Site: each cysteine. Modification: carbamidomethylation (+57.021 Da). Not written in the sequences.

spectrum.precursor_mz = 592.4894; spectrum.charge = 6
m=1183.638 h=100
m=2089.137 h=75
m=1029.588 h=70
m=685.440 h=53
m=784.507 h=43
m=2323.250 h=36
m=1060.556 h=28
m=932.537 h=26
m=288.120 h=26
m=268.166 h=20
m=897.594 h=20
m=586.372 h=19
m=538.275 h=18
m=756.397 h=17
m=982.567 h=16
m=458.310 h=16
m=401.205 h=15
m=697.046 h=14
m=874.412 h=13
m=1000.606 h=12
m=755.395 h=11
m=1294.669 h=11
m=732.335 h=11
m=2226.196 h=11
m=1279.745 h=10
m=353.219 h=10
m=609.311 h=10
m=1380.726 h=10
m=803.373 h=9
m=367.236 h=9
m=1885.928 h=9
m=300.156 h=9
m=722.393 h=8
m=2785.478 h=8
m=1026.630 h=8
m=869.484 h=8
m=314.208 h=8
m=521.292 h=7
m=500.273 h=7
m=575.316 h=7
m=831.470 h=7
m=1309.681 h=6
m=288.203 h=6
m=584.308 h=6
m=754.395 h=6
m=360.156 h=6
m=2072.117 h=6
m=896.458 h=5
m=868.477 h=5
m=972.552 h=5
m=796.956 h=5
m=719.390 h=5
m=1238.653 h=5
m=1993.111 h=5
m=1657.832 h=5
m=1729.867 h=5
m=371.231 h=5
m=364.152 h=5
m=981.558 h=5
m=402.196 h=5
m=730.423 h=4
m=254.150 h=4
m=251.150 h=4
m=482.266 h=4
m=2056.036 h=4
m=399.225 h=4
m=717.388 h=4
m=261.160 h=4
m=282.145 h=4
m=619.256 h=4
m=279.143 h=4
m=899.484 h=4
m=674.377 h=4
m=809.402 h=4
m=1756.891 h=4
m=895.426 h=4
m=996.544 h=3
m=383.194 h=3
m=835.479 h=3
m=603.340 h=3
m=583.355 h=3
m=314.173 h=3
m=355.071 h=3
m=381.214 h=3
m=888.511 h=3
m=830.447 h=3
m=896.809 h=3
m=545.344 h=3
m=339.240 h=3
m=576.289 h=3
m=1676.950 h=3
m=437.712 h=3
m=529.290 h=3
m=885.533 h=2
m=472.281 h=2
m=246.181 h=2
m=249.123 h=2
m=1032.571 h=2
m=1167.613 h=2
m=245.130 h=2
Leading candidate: ELGVPAVVVTFDPHPSEVVRPGTHPPLLAPHER
Reliability: probable, 90%
Other candidates: n/a
Modified residues: none
Elemental formula: C162H253N45O45
Error: +1.0 ppm
Bond coverage: 15 of 32
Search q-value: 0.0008
Organism: Streptomyces rimosus
Precursor neutral mass: 3548.893 Da
What each peak is: 249.123: internal TF, 254.150: internal GVP, 268.166: internal VPA, 282.145: b3-H2O, 300.156: b3, 360.156: internal FDP, 364.152: internal TFD, 367.236: internal LGVP, 371.231: a4, 381.214: b4-H2O, 399.225: b4, 538.275: y4, 575.316: y10-NH3++, 609.311: y5, 697.046: y19+++, 722.393: y6, 830.447: y15-NH3++, 835.479: y7, 888.511: y16++, 932.537: y8, 996.544: y18++, 1029.588: y9, 1183.638: b23-H2O++, 1309.681: b25++, 1676.950: y15, 1756.891: b17-H2O, 2072.117: y19-NH3, 2089.137: y19, 2226.196: b21, 2323.250: y21, 2785.478: y25

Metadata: The sample derives from Streptomyces rimosus subsp. rimosus. Digested with trypsin. Instrument: Q Exactive HF. Charge deconvolution was applied to those fragments whose charge was readable.